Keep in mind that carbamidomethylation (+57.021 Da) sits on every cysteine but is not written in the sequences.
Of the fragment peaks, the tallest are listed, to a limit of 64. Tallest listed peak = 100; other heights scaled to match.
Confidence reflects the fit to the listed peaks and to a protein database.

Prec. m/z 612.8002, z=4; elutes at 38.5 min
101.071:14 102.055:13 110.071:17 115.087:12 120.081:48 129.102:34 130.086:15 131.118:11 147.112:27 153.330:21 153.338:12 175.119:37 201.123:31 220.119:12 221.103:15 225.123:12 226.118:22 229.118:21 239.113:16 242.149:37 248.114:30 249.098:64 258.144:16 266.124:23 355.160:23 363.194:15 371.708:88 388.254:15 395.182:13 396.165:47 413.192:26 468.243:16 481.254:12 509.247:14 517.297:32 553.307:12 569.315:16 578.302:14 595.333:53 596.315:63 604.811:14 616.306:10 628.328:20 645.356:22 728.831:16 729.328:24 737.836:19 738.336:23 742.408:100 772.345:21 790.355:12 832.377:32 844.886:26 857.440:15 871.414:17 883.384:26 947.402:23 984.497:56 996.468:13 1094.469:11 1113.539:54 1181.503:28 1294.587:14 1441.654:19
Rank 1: QHFISFDTDRSGTVDPQELQK
Conf.: 0.90
Other contenders: none close
Elemental formula: C106H162N30O37 | Matched intensity: 55% | Bonds covered: 8 of 20 | Protein match: Sorcin (SRI, P30626) | Position in protein: 107-127 | Observed mass: 2447.172 Da | Order not fixed by the main ion series: Q1-H2, I4-V14, L19-Q20
Interpreted peaks: 101.071 [a1], 102.055 [imm(E)], 110.071 [imm(H)], 120.081 [imm(F)], 129.102 [y1-H2O], 130.086 [y1-NH3], 147.112 [y1], 201.123 [internal IS], 226.118 [internal PQ], 242.149 [internal LQ], 248.114 [b2-H2O], 249.098 [b2-NH3], 258.144 [y2-NH3], 266.124 [b2], 355.160 [internal PQE], 363.194 [y6-NH3++], 371.708 [y6++], 388.254 [y3], 395.182 [b3-H2O], 396.165 [b3-NH3], 413.192 [b3], 468.243 [internal PQEL], 509.247 [b4-NH3], 517.297 [y4], 628.328 [y5-NH3], 645.356 [y5], 737.836 [b13-H2O++], 738.336 [b13-NH3++], 742.408 [y6], 844.886 [b15-H2O++], 857.440 [y7]

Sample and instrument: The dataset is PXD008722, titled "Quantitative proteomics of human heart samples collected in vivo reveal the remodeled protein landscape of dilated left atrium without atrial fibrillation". Species: Homo sapiens. Experimental condition: material: right atrium biopsy; clinical group: mitral valve regurgitation; fraction: 11. The protease here was trypsin. The spectra come from Q Exactive, and fragmentation was by HCD.